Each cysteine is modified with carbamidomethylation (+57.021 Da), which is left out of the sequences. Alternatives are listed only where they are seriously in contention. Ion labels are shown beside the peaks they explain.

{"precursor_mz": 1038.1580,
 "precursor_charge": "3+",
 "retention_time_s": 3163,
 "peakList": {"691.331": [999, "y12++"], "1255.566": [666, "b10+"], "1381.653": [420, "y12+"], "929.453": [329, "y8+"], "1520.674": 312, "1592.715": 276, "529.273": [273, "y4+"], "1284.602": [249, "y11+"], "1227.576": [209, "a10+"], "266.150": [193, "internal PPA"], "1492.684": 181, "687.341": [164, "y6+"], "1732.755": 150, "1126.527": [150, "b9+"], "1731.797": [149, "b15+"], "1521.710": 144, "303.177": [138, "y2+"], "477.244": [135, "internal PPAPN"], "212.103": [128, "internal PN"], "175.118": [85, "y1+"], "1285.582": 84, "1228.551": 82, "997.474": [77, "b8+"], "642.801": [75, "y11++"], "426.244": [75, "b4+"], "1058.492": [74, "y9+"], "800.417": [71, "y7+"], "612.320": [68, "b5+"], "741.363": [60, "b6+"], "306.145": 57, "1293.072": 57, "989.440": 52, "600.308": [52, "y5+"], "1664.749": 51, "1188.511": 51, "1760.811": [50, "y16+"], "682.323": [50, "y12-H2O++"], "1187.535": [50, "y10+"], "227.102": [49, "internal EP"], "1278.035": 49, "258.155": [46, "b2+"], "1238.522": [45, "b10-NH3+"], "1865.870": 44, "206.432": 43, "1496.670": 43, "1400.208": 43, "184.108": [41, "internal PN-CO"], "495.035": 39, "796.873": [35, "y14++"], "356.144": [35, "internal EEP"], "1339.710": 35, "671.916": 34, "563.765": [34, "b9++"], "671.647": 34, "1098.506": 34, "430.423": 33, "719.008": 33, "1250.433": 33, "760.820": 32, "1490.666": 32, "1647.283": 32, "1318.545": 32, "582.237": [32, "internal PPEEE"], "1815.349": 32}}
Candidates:
* RTPAWEQQEEPPAPNPPEEELSAPEQR, 99%
Modified residues: none
Backbone bonds with an ion: 20 of 26
From protein: Apolipoprotein B receptor (APOBR, Q0VD83)
Location: 1019-1045
Taxon: Homo sapiens
Precursor neutral mass: 3111.452 Da
Residues the ladder does not order: R1-T2, P3-A4, P12-A13, P14-N15, P24-E25

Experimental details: The origin of the sample is Homo sapiens. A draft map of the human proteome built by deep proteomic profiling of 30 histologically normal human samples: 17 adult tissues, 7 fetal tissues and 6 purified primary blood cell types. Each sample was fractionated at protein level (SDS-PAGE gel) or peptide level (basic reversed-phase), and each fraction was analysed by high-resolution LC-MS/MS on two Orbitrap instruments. Sample conditions: clinical group: histologically normal; time: adult; material: B cells; extract: basic reversed-phase peptide fractionation; method: basic reversed-phase fractionation, LTQ Orbitrap Elite; fraction: 17. Enzyme used for proteolysis: trypsin. Fragmentation = HCD.